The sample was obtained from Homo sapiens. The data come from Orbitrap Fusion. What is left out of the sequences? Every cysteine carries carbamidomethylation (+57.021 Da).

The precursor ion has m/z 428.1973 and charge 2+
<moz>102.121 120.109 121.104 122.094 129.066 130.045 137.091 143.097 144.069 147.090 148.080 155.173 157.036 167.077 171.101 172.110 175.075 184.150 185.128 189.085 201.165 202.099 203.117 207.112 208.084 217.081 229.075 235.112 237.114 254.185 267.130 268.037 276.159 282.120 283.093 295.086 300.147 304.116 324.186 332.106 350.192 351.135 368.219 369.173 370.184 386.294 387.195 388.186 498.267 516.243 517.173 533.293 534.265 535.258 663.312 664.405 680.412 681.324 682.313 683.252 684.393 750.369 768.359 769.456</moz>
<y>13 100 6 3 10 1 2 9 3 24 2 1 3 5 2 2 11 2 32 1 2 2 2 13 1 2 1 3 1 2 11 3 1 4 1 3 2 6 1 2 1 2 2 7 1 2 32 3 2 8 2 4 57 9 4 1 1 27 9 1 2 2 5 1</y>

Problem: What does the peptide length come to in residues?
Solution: 7 residues in total.

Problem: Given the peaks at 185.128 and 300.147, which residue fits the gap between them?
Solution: Observed 115.019, residue mass 115.027, matched to aspartate (D).

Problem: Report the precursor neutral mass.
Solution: 854.380 Da, i.e. (m/z − 1.00728) × 2.

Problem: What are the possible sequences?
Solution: {"SSFFSDR[Label:13C(6)15N(4)]": "99%"}

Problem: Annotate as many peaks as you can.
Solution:
- 175.08: b2
- 185.13: y1
- 300.15: y2
- 369.17: y3-H2O
- 387.20: y3
- 516.24: y4-H2O
- 534.27: y4
- 663.31: y5-H2O
- 681.32: y5
- 750.37: y6-H2O
- 768.36: y6

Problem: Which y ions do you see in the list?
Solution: y1, y2, y3, y4, y5 and y6.

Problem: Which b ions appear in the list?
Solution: b2.

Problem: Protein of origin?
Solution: ATP-dependent RNA helicase DDX3X (DDX3X, O00571), residues 82 to 88.

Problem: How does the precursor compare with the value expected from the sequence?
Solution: theoretical_mz=428.1972; error=+0.3 ppm.